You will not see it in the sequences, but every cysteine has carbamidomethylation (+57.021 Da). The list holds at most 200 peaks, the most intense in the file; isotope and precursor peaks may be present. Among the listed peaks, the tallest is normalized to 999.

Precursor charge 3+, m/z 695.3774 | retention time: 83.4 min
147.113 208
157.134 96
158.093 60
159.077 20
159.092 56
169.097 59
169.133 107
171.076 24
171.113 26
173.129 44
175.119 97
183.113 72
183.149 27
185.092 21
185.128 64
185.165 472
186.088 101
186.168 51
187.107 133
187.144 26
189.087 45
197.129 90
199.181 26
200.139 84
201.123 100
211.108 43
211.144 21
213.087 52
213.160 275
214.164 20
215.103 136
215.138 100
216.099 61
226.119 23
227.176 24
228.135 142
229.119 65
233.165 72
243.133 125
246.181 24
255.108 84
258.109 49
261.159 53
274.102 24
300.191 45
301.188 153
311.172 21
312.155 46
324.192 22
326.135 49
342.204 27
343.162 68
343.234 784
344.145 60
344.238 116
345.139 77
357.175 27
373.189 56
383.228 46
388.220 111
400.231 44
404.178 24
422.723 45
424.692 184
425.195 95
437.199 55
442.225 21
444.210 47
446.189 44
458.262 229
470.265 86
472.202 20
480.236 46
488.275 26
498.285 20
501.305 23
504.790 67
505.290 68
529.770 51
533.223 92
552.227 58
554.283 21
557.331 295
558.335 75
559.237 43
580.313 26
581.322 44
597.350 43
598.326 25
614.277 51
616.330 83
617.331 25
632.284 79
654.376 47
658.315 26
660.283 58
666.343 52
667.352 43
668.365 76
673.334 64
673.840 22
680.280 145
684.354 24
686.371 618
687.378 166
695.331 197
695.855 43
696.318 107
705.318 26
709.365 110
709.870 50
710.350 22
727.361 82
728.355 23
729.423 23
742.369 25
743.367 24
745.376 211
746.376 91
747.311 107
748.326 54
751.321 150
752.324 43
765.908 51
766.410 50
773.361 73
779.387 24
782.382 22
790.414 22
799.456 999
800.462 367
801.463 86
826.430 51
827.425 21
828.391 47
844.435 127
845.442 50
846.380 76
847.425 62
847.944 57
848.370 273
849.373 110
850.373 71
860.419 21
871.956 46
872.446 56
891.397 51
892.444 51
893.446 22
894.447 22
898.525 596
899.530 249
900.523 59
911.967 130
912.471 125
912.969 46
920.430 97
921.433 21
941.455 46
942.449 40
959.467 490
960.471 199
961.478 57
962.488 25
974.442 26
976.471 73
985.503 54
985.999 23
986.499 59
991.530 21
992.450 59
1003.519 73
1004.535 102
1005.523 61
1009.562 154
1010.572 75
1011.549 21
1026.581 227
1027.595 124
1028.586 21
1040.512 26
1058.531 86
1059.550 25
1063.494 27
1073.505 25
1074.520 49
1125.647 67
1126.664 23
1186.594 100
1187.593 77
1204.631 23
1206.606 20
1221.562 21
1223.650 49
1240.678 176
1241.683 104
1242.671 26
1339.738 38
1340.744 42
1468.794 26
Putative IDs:
- IVSTSQEVDVQVLEVDPVK: 0.99
PTMs: none
Error: +2.6 ppm
Bonds covered: 16 of 18
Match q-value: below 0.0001
Precursor neutral mass: 2083.110 Da
Annotation:
147.113 → y1
169.097 → int(VS-18)
169.133 → int(PV-28)
171.076 → int(ST-18)
185.092 → int(DP-28)
185.165 → a2
186.168 → a2 13C
187.107 → int(VS)
189.087 → int(ST)
197.129 → int(PV)
200.139 → int(VQ-28)
201.123 → int(EV-28)
211.108 → int(EV-18)
213.087 → int(DP)
213.160 → b2
214.164 → b2 13C
215.103 → int(VD)
215.138 → int(LE-28)
216.099 → int(SQ)
228.135 → int(VQ)
229.119 → int(EV)
243.133 → int(LE)
246.181 → y2
258.109 → int(QE)
300.191 → b3
312.155 → int(VDP)
324.192 → int(VLE-18)
326.135 → int(EVD-18)
342.204 → int(VLE)
343.162 → int(DVQ)
343.234 → y3
344.145 → int(EVD)
344.238 → y3 13C
345.139 → int(SQE)
357.175 → int(QEV)
383.228 → b4-18
400.231 → y7^2
404.178 → int(STSQ)
444.210 → int(SQEV)
446.189 → int(TSQE)
458.262 → y4
470.265 → b5-18
472.202 → int(QEVD)
488.275 → b5
504.790 → y9-18^2
505.290 → y9-18^2 13C
557.331 → y5
558.335 → y5 13C
616.330 → b6
617.331 → b6 13C
668.365 → y6-18
686.371 → y6
687.378 → y6 13C
727.361 → b7-18
745.376 → b7
746.376 → b7 13C
790.414 → y14-17^2
799.456 → y7
800.462 → y7 13C
801.463 → y7 13C2
826.430 → b8-18
844.435 → b8
845.442 → b8 13C
898.525 → y8
899.530 → y8 13C
941.455 → b9-18
959.467 → b9
960.471 → b9 13C
961.478 → b9 13C2
962.488 → b9 13C3
1009.562 → y9-17
1010.572 → y9-17 13C
1026.581 → y9
1058.531 → b10
1125.647 → y10
1186.594 → b11
1187.593 → b11 13C
1223.650 → y11-17
1240.678 → y11
1241.683 → y11 13C
1339.738 → y12
1340.744 → y12 13C
1468.794 → y13

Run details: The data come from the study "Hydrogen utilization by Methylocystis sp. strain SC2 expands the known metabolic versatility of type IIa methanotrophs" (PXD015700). This sample is of Methylocystis hydrogenophila origin. Sample details: strain: SC2; material: cells. Proteolysis was carried out with trypsin. Instrument for these spectra: Q Exactive.